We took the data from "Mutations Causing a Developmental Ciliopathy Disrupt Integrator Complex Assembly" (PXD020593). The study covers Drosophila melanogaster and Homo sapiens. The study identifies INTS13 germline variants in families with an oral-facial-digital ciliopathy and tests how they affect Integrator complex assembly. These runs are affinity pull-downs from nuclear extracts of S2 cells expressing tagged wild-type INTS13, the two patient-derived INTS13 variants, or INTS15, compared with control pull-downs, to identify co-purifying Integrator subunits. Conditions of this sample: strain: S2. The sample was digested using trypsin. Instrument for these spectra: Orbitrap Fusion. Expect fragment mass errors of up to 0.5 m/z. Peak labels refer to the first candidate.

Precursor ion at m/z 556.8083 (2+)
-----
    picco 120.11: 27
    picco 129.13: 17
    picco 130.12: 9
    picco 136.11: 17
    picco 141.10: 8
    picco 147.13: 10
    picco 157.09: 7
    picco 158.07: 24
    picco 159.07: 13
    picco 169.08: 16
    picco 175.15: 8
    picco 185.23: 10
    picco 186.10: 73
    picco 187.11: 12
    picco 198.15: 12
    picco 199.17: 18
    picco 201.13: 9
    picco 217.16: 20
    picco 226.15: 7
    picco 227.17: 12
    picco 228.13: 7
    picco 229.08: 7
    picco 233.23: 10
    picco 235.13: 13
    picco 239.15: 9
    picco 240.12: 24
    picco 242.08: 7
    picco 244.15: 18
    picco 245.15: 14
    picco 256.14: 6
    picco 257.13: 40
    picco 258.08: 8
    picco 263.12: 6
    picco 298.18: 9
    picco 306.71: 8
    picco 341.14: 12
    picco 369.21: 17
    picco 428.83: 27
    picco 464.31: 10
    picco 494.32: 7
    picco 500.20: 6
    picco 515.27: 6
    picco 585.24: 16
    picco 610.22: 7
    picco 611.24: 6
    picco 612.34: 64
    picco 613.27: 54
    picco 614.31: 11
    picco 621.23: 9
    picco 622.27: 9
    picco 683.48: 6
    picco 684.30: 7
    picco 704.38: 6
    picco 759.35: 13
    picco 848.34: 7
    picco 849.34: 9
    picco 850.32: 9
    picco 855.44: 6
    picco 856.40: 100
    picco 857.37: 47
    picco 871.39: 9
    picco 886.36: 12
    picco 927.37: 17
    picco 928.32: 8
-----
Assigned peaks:
856.40 → y8
186.10 → b2
612.34 → y6
857.37 → y8 13C
257.13 → b3
428.83 → y8^2
120.11 → F immonium
158.07 → a2
240.12 → b3-NH3
244.15 → y2
927.37 → y9
129.13 → y1-H2O
169.08 → b2-NH3
759.35 → y7
464.31 → y9^2
147.13 → y1
239.15 → b3-H2O
928.32 → y9 13C
306.71 → y6^2
226.15 → y2-H2O
515.27 → y5
Ranked matches:
1) NAAPFPTGLPK | 99%
Modified residues: none; Monoisotopic mass: 1111.6026 Da; Error: -0.5 ppm; Share of listed intensity explained: 55%; Cleavages seen: 7 of 10; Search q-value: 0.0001; Protein's organism: Drosophila melanogaster; Measured neutral mass: 1111.602 Da